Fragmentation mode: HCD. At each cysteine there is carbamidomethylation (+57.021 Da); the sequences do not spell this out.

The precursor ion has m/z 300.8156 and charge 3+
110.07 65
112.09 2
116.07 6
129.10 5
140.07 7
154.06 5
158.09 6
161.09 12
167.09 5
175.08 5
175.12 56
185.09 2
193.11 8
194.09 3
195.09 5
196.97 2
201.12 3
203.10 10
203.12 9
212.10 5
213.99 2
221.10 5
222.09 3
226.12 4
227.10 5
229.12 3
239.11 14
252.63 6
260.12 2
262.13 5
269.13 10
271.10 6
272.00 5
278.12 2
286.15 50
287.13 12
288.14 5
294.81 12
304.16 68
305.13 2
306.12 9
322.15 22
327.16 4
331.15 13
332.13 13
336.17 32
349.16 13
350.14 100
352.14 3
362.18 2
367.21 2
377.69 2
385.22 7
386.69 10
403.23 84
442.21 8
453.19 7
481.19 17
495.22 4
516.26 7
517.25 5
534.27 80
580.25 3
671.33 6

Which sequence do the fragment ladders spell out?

Precursor m/z = 300.8156, charge = 3+, neutral mass = 899.425 Da.

y ions: C-terminus first, starting mass water plus a proton (19.018):
y1 175.12: +156.10 = R
y2 304.16: +129.04 = E
y3 403.23: +99.07 = V
y4 534.27: +131.04 = M
y5 671.33: +137.06 = H
Difference between MH+ and the last y ion: 229.10 = a gap (could be Q + T, in either order)

These steps get as far as <gap 229.10>HMVER, leaving the gaps open.

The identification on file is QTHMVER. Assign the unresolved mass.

Gap 229.10 -> QT (229.106)
Calculated mass 899.428 Da; observed 899.425 Da.

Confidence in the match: 99%
Marked peaks: b3-NH3 at 350.14, y3 at 403.23, y4 at 534.27, y2 at 304.16, immonium H at 110.07, y1 at 175.12, y2-H2O at 286.15, y5²⁺ at 336.17, b4-NH3 at 481.19, internal-TH at 239.11, b3-H2O at 349.16, p-H2O³⁺ at 294.81, y2-NH3 at 287.13, y6²⁺ at 386.69, y4-H2O at 516.26, y3-H2O at 385.22, y1-NH3 at 158.09, y5 at 671.33, b2-H2O at 212.10, b3-H2O²⁺ at 175.08, internal-TH-H2O at 221.10, y4-NH3 at 517.25, y5-H2O²⁺ at 327.16, internal-VE at 229.12, internal-VE-CO at 201.12, b5-NH3 at 580.25, immonium R-NH3 at 112.09, y6-H2O²⁺ at 377.69